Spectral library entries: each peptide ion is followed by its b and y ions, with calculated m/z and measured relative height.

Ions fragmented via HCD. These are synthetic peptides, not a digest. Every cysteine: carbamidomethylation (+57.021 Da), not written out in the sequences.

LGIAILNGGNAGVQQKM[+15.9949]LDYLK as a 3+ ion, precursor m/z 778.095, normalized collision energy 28
147.113 = 0.10 "y(1)"
171.113 = 0.06 "b(2)"
260.197 = 0.06 "y(2)"
284.197 = 0.30 "b(3)"
355.234 = 0.67 "b(4)"
423.260 = 0.09 "y(3)"
468.318 = 0.33 "b(5)"
538.287 = 0.05 "y(4)"
581.402 = 0.07 "b(6)"
669.858 = 0.03 "y(11) 2+"
705.376 = 0.04 "y(12) 2+"
762.398 = 0.05 "y(13) 2+"
790.909 = 0.10 "y(14) 2+"
798.407 = 0.05 "y(6)"
819.419 = 0.40 "y(15) 2+"
876.441 = 0.81 "y(16) 2+"
926.502 = 0.03 "y(7)"
932.983 = 1.00 "y(17) 2+"
955.512 = 0.23 "b(19) 2+"
989.525 = 0.44 "y(18) 2+"
1025.043 = 0.37 "y(19) 2+"
1093.586 = 0.06 "b(21) 2+"
1110.096 = 0.04 "y(21) 2+"
1182.619 = 0.05 "y(9)"
1338.709 = 0.05 "y(11)"

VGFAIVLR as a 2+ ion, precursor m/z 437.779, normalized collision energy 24
157.097 = 0.21 "b(2)"
175.119 = 0.09 "y(1)"
250.681 = 0.05 "y(4) 2+"
288.203 = 0.09 "y(2)"
304.166 = 0.26 "b(3)"
359.734 = 0.25 "y(6) 2+"
375.203 = 0.11 "b(4)"
387.271 = 0.40 "y(3)"
488.287 = 0.06 "b(5)"
500.355 = 0.75 "y(4)"
571.393 = 0.87 "y(5)"
587.355 = 0.04 "b(6)"
718.461 = 0.41 "y(6)"
775.482 = 1.00 "y(7)"

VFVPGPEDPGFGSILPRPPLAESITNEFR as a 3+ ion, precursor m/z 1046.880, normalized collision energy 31
175.119 = 0.23 "y(1)"
247.144 = 1.00 "b(2)"
322.187 = 0.15 "y(2)"
346.213 = 0.12 "b(3)"
813.934 = 0.12 "y(14) 2+"
970.534 = 0.03 "y(17) 2+"
999.044 = 0.13 "y(18) 2+"
1101.089 = 0.04 "y(20) 2+"
1149.616 = 0.91 "y(21) 2+"
1207.129 = 0.06 "y(22) 2+"
1320.177 = 0.04 "y(24) 2+"
1348.688 = 0.05 "y(25) 2+"
1373.706 = 0.04 "y(12)"
1397.214 = 0.21 "y(26) 2+"

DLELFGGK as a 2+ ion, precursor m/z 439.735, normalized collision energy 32
147.113 = 0.27 "y(1)"
204.134 = 0.26 "y(2)"
229.118 = 0.36 "b(2)"
261.156 = 0.84 "y(3)"
261.158 = 0.84 "y(5) 2+"
358.161 = 0.14 "b(3)"
408.224 = 0.81 "y(4)"
521.308 = 0.50 "y(5)"
650.351 = 1.00 "y(6)"
763.435 = 0.09 "y(7)"

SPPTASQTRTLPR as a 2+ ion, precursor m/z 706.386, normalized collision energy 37
175.119 = 0.56 "y(1)"
185.092 = 1.00 "b(2)"
272.172 = 0.44 "y(2)"
282.145 = 0.12 "b(3)"
383.193 = 0.14 "b(4)"
385.256 = 0.12 "y(3)"
454.230 = 0.15 "b(5)"
486.303 = 0.26 "y(4)"
614.344 = 0.51 "y(11) 2+"
662.870 = 0.98 "y(12) 2+"
926.469 = 0.11 "b(9)"
958.543 = 0.14 "y(8)"
1130.628 = 0.13 "y(10)"
1140.601 = 0.26 "b(11)"
1227.680 = 0.42 "y(11)"
1237.654 = 0.15 "b(12)"

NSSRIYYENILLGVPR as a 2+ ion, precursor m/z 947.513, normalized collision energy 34
175.119 = 0.80 "y(1)"
202.082 = 0.32 "b(2)"
272.172 = 1.00 "y(2)"
428.262 = 0.59 "y(4)"
445.215 = 0.66 "b(4)"
541.346 = 0.33 "y(5)"
564.259 = 0.37 "b(9) 2+"
620.801 = 0.43 "b(10) 2+"
654.430 = 0.38 "y(6)"
721.363 = 0.19 "b(6)"
767.514 = 0.22 "y(7)"
803.459 = 0.18 "y(13) 2+"
846.975 = 0.17 "y(14) 2+"
881.557 = 0.48 "y(8)"
1010.599 = 0.49 "y(9)"
1013.469 = 0.31 "b(8)"
1127.512 = 0.77 "b(9)"
1173.663 = 0.75 "y(10)"
1240.596 = 0.52 "b(10)"
1336.726 = 0.80 "y(11)"
1353.680 = 0.30 "b(11)"
1449.810 = 0.68 "y(12)"
1523.785 = 0.27 "b(13)"
1622.854 = 0.24 "b(14)"

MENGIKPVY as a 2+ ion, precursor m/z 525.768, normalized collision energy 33
182.081 = 1.00 "y(1)"
261.090 = 0.93 "b(2)"
281.150 = 0.12 "y(2)"
375.133 = 0.12 "b(3)"
378.202 = 0.70 "y(3)"
385.697 = 0.04 "b(7) 2+"
432.155 = 0.21 "b(4)"
435.231 = 0.04 "b(8) 2+"
506.297 = 0.68 "y(4)"
545.239 = 0.12 "b(5)"
619.381 = 0.06 "y(5)"
673.334 = 0.03 "b(6)"
676.403 = 0.22 "y(6)"
770.387 = 0.08 "b(7)"
790.446 = 0.60 "y(7)"
869.455 = 0.16 "b(8)"
919.488 = 0.22 "y(8)"